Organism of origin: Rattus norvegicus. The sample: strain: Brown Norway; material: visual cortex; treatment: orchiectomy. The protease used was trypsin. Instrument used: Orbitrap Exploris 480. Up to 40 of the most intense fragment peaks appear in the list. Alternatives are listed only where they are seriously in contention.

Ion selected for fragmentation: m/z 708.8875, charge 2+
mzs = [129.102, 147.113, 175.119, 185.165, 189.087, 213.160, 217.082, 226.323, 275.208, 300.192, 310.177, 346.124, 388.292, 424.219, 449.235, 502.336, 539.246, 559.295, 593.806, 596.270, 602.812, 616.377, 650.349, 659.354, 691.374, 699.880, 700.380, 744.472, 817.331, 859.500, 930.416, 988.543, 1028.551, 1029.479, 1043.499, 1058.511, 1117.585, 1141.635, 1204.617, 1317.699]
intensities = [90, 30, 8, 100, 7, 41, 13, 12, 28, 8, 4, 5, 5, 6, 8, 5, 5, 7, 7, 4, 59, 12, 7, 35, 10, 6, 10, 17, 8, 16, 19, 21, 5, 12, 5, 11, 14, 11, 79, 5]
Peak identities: y1-H2O at 129.102 | y1 at 147.113 | a2 at 185.165 | internal SE-CO at 189.087 | b2 at 213.160 | internal SE at 217.082 | y2 at 275.208 | b3 at 300.192 | internal SEE at 346.124 | y3 at 388.292 | y4 at 502.336 | y9^2+ at 559.295 | y10-H2O^2+ at 593.806 | y10^2+ at 602.812 | y5 at 616.377 | y11-H2O^2+ at 650.349 | y11^2+ at 659.354 | parent-H2O^2+ at 699.880 | parent-NH3^2+ at 700.380 | y6 at 744.472 | y7 at 859.500 | y8 at 988.543 | b9 at 1029.479 | y9 at 1117.585 | y10 at 1204.617 | y11 at 1317.699
Sequence: VLSEEDKNNIKK, 0.99
PTMs: none
Molecular formula: C60H105N17O22
Calculated mass: 1415.7620 Da
Mass error: -1.1 ppm
Explained intensity: 85%
Bond coverage: 11 of 11
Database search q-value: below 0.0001
Measured neutral mass: 1415.760 Da
Stretches of unproven order: none